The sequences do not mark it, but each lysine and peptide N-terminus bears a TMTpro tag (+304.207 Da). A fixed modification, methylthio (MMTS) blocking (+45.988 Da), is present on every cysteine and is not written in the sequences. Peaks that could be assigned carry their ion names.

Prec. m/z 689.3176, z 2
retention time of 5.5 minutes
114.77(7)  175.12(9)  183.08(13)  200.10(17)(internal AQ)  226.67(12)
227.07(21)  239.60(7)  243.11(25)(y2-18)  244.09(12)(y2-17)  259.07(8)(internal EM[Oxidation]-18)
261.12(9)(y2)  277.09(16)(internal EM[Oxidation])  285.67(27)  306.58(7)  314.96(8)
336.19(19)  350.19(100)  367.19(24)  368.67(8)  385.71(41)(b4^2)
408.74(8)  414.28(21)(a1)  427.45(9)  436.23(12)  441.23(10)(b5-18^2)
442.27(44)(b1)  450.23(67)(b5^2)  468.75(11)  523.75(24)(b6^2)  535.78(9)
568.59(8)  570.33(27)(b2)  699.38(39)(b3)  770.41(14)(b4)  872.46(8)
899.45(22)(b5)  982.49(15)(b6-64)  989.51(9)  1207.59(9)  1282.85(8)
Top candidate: HQEAEM[Oxidation]AQN
Posterior probability: 0.99
Molecular formula: C49[13C]7H89N15[15N]2O21S
Monoisotopic mass: 1376.6315 Da
Intensity explained: 54%
Backbone bonds with an ion: 7 of 8
Organism: Homo sapiens
Observed mass: 1376.621 Da
Termini: one end was not made by the enzyme
Order not shown by the fragments: Q8-N9

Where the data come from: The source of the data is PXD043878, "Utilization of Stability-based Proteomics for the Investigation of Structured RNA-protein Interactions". Sample origin: Homo sapiens. Sample conditions: strain: LNCaP; material: nuclear lysate. Proteins were subjected to digestion with trypsin. Data were collected with HCD fragmentation on Orbitrap Exploris 480.